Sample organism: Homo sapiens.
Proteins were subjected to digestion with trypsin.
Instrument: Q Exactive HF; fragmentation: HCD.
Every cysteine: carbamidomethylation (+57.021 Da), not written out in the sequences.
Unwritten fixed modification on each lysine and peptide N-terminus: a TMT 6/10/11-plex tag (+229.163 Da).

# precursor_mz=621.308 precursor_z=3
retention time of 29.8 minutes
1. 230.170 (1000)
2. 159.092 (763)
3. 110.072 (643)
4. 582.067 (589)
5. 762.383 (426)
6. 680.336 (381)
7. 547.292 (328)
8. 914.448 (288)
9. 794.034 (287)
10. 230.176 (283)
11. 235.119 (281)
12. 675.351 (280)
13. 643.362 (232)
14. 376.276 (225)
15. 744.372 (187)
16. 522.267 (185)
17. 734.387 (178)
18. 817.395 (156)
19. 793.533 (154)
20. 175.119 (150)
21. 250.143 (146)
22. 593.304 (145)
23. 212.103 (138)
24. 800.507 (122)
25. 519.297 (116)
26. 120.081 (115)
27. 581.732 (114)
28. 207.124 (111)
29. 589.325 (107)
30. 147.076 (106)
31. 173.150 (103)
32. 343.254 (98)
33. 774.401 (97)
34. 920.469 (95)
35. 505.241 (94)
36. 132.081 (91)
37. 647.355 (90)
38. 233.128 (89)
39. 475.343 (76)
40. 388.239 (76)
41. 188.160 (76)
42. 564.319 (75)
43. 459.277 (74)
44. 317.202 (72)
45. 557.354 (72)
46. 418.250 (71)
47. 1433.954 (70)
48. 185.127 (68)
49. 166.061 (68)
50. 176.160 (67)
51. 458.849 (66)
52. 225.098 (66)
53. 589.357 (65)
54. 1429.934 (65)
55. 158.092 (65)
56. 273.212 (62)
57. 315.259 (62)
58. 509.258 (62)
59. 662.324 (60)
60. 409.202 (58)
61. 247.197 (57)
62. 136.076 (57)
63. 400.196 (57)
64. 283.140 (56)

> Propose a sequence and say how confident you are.
STEQSWPHSAPYSR
Probability: 99%

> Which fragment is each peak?
175.119 is y1 | 522.267 is y4 | 593.304 is y5 | 680.336 is y6 | 817.395 is y7 | 409.202 is y7++ | 914.448 is y8 | 317.202 is b1 | 418.250 is b2 | 547.292 is b3 | 675.351 is b4 | 762.383 is b5 | 158.092 is y1-NH3 | 505.241 is y4-NH3 | 662.324 is y6-H2O | 400.196 is y7-H2O++ | 744.372 is b5-H2O | 519.297 is a3 | 647.355 is a4 | 734.387 is a5 | 207.124 is internal PH-CO | 225.098 is internal HS | 235.119 is internal PH | 110.072 is H immonium | 136.076 is Y immonium | 159.092 is W immonium | 230.170 is intact tag

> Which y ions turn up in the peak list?
y1, y4, y5, y6, y7 and y8.

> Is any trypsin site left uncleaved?
Zero.

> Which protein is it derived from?
Serine/threonine-protein kinase LMTK2 (LMTK2, Q8IWU2), residues 1457 to 1470.

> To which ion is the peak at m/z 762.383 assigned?
m/z 762.383, ion b5, the first 5 residues (STEQS), charge 1+.